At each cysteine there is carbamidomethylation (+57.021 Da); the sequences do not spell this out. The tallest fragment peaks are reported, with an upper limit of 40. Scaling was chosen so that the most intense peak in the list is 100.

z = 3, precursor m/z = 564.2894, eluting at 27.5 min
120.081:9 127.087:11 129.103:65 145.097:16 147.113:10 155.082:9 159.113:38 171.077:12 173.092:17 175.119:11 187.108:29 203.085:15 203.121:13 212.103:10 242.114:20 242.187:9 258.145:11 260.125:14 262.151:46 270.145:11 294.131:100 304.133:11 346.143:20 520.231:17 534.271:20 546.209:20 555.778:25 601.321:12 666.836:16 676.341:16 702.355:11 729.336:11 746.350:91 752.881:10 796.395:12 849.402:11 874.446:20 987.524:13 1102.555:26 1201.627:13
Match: VSTAMVDLKPDMQQK
How sure: firm
PTMs: none
Elemental formula: C71H123N19O24S2
Monoisotopic mass: 1689.8430 Da
Precursor mass error: +2.0 ppm
Explained intensity: 63%
Cleavages seen: 11 of 14
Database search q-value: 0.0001
Protein match: Tetratricopeptide repeat protein (MXAN_5319, Q1D1K3)
Taxon: Myxococcus xanthus
Residues whose order the peaks leave open: P10-D11, M12-Q14
Ion assignments:
120.081 9 ?
127.087 11 ?
129.103 65 y1-H2O
145.097 16 int(TA-CO)
147.113 10 y1
155.082 9 int(TA-H2O)
159.113 38 a2
171.077 12 ?
173.092 17 int(TA)
175.119 11 ?
187.108 29 b2
203.085 15 int(AM)
203.121 13 ?
212.103 10 ?
242.114 20 int(STA-H2O)
242.187 9 int(LK)
258.145 11 y2-NH3
260.125 14 int(STA)
262.151 46 ?
270.145 11 b3-H2O
294.131 100 ?
304.133 11 int(TAM)
346.143 20 int(MVD)
520.231 17 ?
534.271 20 y4
546.209 20 ?
555.778 25 ?
601.321 12 y10^2+
666.836 16 y11^2+
676.341 16 ?
702.355 11 y12^2+
729.336 11 ?
746.350 91 y6
752.881 10 y13^2+
796.395 12 y14^2+
849.402 11 ?
874.446 20 y7
987.524 13 y8
1102.555 26 y9
1201.627 13 y10

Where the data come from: The sample is from Myxococcus xanthus DK 1622. Cleaved with trypsin. Acquisition instrument: Q Exactive.